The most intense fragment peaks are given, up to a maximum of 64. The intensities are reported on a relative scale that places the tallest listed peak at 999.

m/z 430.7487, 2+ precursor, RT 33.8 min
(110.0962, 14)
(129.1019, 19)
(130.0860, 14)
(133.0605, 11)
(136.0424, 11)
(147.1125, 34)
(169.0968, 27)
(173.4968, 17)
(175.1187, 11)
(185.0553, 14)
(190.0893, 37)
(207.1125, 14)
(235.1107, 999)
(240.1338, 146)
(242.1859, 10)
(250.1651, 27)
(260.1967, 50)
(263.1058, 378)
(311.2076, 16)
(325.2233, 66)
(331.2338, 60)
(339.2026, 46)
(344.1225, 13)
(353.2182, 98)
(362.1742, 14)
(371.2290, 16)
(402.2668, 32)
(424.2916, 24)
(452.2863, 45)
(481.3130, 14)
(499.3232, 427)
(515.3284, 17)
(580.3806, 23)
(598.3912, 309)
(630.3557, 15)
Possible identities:
1. M[Dioxidation]VVPAALK 0.85
Intensity explained: 88%
Cleavages seen: 6 of 7
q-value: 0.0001
Observed mass: 859.483 Da
Order not shown by the fragments: M1-V2
Peak labels:
(110.0962, 14) "?"
(129.1019, 19) "y_1-H2O"
(130.0860, 14) "y_1-NH3"
(133.0605, 11) "?"
(136.0424, 11) "a_1"
(147.1125, 34) "y_1"
(169.0968, 27) "int. PA"
(173.4968, 17) "?"
(175.1187, 11) "?"
(185.0553, 14) "?"
(190.0893, 37) "?"
(207.1125, 14) "?"
(235.1107, 999) "a_2"
(240.1338, 146) "int. PAA"
(242.1859, 10) "y_2-H2O"
(250.1651, 27) "y_5++"
(260.1967, 50) "y_2"
(263.1058, 378) "b_2"
(311.2076, 16) "?"
(325.2233, 66) "?"
(331.2338, 60) "y_3"
(339.2026, 46) "int. VPAA"
(344.1225, 13) "?"
(353.2182, 98) "int. PAAL"
(362.1742, 14) "b_3"
(371.2290, 16) "?"
(402.2668, 32) "y_4"
(424.2916, 24) "?"
(452.2863, 45) "?"
(481.3130, 14) "?"
(499.3232, 427) "y_5"
(515.3284, 17) "?"
(580.3806, 23) "?"
(598.3912, 309) "y_6"
(630.3557, 15) "?"

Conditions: Origin (species): Sus scrofa. Experimental condition: material: small intestinal submucosa; treatment: decellularized (commercial). The peptides come from proteins digested with trypsin. Instrument = Orbitrap Fusion.